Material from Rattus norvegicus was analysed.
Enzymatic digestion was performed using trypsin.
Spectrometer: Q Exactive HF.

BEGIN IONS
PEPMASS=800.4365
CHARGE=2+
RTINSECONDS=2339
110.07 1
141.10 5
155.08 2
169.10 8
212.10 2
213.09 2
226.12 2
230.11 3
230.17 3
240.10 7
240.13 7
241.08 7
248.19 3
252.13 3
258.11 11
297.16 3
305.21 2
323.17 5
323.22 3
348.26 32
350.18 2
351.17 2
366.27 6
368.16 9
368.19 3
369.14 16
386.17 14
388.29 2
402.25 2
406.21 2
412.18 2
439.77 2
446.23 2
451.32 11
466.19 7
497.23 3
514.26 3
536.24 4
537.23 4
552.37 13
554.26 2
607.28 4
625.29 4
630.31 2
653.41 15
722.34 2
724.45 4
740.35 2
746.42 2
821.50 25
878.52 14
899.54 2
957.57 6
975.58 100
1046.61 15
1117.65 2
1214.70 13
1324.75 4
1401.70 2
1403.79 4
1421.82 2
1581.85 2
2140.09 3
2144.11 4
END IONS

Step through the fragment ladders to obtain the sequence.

For precursor m/z 800.4365 and charge 2+: neutral mass 1598.858 Da.

y series, read from the C-terminus, starting from water plus a proton (19.018):
y1 451.32: +432.30 = K(+304.21)
y2 552.37: +101.05 = T
y3 653.41: +101.04 = T
y4 724.45: +71.04 = A
y5 821.50: +97.05 = P
y6 878.52: +57.02 = G
y7 975.58: +97.06 = P
y8 1046.61: +71.03 = A
y9 1117.65: +71.04 = A
y10 1214.70: +97.05 = P
Gap between the last y ion and the whole peptide (MH+): 385.17 = a gap, not read here

From a start of one proton (1.007), the b ions read from the N-terminal end:
b2 258.11: +257.10 = perhaps A + W, or C(+57.02) + P, or E + Q (order unknown)
b3 386.17: +128.06 = Q
b5 554.26: +168.09 = perhaps A + P (order unknown)
b6 625.29: +71.03 = A
b7 722.34: +97.05 = P

These steps get as far as [257.10 Da]QPAAPGPATTK(tmtpro), leaving the gaps open.

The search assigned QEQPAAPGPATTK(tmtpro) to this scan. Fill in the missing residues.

The gap of 257.10 is QE, calculated 257.101.
Total: 1598.859 Da calculated, 1598.858 Da from the precursor.

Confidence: 99%
Fragment matches:
* 141.10 = internal-PA-CO
* 155.08 = internal-PG
* 169.10 = internal-PA
* 226.12 = internal-QP
* 230.11 = a2
* 240.10 = b2-H2O
* 240.13 = internal-PAA
* 241.08 = b2-NH3
* 252.13 = internal-PGP
* 258.11 = b2
* 297.16 = internal-QPA
* 305.21 = cleaved tag
* 323.17 = internal-APGP
* 368.16 = b3-H2O
* 368.19 = internal-QPAA
* 369.14 = b3-NH3
* 386.17 = b3
* 439.77 = y6++
* 451.32 = y1
* 466.19 = b4-NH3
* 536.24 = b5-H2O
* 537.23 = b5-NH3
* 552.37 = y2
* 554.26 = b5
* 607.28 = b6-H2O
* 625.29 = b6
* 653.41 = y3
* 722.34 = b7
* 724.45 = y4
* 821.50 = y5
* 878.52 = y6
* 957.57 = y7-H2O
* 975.58 = y7
* 1046.61 = y8
* 1117.65 = y9
* 1214.70 = y10
* 1324.75 = y11-H2O